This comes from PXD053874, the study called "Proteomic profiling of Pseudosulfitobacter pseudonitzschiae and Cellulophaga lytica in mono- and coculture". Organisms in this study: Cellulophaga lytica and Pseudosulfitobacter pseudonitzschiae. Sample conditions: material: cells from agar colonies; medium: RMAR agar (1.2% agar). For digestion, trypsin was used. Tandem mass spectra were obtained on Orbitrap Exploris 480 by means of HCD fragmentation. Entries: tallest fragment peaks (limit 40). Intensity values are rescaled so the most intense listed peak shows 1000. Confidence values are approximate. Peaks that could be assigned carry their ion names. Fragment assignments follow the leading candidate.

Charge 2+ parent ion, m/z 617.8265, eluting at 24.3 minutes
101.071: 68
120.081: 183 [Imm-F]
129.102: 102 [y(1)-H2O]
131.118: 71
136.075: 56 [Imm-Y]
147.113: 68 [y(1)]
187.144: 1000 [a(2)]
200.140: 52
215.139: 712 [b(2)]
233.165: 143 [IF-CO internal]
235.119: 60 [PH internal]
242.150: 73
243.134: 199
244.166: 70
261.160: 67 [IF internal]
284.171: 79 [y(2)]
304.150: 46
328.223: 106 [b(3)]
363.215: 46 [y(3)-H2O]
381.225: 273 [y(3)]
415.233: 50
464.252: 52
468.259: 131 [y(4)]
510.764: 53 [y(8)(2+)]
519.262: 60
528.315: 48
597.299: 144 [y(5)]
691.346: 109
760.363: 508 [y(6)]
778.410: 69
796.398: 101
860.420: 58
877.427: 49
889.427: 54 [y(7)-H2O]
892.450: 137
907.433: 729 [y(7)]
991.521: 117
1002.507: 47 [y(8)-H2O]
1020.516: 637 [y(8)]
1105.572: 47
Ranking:
#1 TIIFYESPHK | very high, 99%
Mods: none
Formula: C59H87N13O16
Precursor error: -0.7 ppm
Share of listed intensity explained: 78%
Bonds covered: 8 of 9